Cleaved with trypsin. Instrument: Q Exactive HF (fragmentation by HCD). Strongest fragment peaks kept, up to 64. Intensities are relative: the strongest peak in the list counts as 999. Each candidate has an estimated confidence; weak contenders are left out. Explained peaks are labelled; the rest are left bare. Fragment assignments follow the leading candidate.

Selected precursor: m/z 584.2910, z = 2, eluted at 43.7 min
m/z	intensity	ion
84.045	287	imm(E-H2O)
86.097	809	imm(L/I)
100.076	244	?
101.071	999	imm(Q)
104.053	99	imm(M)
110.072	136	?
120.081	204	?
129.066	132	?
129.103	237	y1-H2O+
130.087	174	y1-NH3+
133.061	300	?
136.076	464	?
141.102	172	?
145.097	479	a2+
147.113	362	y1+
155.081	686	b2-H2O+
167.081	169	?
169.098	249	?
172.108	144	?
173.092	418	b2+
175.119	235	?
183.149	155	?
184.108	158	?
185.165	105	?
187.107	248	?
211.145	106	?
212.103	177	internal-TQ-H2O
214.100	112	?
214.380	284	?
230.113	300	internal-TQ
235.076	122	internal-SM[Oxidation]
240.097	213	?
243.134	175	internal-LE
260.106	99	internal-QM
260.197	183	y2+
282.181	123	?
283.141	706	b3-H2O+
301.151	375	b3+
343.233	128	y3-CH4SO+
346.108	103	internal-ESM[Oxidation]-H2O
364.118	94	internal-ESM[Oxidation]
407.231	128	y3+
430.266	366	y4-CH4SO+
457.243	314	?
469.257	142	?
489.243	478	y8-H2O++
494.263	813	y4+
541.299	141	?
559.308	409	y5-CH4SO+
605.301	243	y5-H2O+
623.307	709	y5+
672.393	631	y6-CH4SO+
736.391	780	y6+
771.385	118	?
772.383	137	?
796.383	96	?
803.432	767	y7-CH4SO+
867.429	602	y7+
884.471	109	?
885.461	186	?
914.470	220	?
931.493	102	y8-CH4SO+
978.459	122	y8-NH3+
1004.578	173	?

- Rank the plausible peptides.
  ATQMLESM[Oxidation]IK
Estimated confidence: very high, 99%